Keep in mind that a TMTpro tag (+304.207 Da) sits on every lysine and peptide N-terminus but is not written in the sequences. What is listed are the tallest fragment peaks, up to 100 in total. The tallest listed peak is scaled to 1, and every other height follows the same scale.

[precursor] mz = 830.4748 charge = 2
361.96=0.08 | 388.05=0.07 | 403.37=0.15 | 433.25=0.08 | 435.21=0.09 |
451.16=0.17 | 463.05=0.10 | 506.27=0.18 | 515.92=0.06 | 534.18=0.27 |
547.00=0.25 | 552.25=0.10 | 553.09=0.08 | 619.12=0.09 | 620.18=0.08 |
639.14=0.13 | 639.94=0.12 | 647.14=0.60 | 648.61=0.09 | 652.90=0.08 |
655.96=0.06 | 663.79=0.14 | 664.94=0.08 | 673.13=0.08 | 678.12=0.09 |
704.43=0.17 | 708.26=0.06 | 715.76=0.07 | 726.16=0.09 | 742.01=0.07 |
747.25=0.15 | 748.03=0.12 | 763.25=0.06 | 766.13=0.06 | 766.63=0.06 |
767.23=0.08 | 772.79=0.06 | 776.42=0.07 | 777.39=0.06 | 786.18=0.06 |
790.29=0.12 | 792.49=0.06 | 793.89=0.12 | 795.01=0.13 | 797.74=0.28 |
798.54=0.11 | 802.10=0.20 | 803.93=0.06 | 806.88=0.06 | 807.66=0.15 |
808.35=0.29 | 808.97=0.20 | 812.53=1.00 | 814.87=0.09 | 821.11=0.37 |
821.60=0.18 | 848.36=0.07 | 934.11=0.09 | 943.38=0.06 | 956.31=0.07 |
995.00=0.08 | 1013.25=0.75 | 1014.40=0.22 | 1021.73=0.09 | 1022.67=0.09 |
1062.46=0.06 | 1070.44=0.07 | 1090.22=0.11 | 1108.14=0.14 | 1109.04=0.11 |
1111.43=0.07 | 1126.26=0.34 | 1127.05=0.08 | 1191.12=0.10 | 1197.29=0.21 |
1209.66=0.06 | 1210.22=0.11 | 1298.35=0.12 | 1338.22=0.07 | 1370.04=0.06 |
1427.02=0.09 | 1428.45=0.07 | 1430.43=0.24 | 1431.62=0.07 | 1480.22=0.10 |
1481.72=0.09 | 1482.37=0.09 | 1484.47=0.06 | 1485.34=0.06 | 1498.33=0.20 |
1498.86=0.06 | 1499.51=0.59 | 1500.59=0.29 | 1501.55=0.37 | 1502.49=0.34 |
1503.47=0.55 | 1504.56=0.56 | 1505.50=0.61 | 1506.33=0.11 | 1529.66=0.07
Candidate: GTAIGETSSTK (confidence 99%)
Mods: only the fixed ones
Formula: C58[13C]14H124N14[15N]4O25
Theoretical neutral mass: 1658.9336 Da
Cleavages seen: 9 of 10
Measured neutral mass: 1658.935 Da
Identified fragments:
- 361.96: b1
- 435.21: a2
- 451.16: y1
- 463.05: b2
- 506.27: a3
- 515.92: b3-H2O
- 534.18: b3 or y2-H2O
- 552.25: y2
- 619.12: a4
- 639.14: y3
- 647.14: b4
- 708.26: y4-H2O
- 726.16: y4
- 821.11: prec-H2O(2+)
- 934.11: b7
- 956.31: y6
- 1013.25: y7
- 1014.40: y7+i
- 1090.22: b9-H2O
- 1108.14: b9
- 1109.04: b9+i
- 1126.26: y8
- 1197.29: y9
- 1298.35: y10

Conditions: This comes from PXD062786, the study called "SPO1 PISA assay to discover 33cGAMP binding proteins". The origin of the sample is Bacillus phage SPO1. The study asks which proteins in Bacillus phage SPO1-infected cell lysate bind the bacterial immune signal 3′3′-cGAMP, as part of discovering the anti-CBASS protein Acb4. Lysates were incubated with buffer, 3′3′-cGAMP or 3′3′-cGG, heated across a temperature gradient, and the soluble proteins were compared by TMT-multiplexed proteome integral solubility alteration (PISA) proteomics. Infected lysate plus ligand (200 µM) heated 48–58 °C; soluble fraction reduced, alkylated, precipitated, trypsin/LysC digested, TMTpro 16-plex labelled, pooled, high-pH fractionated (6); Orbitrap Eclipse with FAIMS, 180-min nanoLC, SPS-MS3 quantification. For digestion, trypsin was used. Data were collected with CID fragmentation on Orbitrap Eclipse. Low-resolution MS/MS; allow 0.5 m/z on fragment masses.